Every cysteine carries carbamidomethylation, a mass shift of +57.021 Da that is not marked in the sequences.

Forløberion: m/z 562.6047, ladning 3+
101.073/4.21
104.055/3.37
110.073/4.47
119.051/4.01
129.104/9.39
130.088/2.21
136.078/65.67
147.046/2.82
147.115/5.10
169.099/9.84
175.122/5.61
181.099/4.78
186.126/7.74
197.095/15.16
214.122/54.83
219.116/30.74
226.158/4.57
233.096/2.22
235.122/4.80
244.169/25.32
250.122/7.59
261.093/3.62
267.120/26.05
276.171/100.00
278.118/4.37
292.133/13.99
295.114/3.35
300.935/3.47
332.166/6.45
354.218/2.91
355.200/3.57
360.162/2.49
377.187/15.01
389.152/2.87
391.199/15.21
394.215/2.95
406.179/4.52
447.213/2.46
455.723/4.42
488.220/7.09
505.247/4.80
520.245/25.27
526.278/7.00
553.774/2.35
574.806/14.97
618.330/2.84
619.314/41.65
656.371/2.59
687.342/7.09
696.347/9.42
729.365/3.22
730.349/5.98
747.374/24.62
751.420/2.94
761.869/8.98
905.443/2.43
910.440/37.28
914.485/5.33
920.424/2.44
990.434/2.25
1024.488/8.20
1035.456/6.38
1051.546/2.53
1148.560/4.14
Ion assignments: 147.115 y1 +K; 244.169 y2 +P; 751.420 y6; 914.485 y7 +Y; 1051.546 y8 +H; 526.278 y8++; 574.806 y9++ +P; 696.347 y11++ +EN; 761.869 y12++ +M; 295.114 b2 +YM; 129.104 y1-H2O; 130.088 y1-NH3; 226.158 y2-H2O; 354.218 y3-H2O; 355.200 y3-NH3; 687.342 y11-H2O++; 267.120 a2; 101.073 imm. Q; 104.055 imm. M; 110.073 imm. H; 136.078 imm. Y
Likeliest peptide: YMENPHYEHIQPK, probability 99%
Modifications: none | Precursor mass error: +15.1 ppm | Share of listed intensity explained: 30% | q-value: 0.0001 | Measured neutral mass: 1684.792 Da | Residues whose order the peaks leave open: E3-N4, E8-Q11

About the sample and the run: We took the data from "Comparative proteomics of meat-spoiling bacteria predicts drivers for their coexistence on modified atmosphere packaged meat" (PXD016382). The sample was digested using trypsin. Fragmentation: HCD; instrument: Q Exactive HF-X.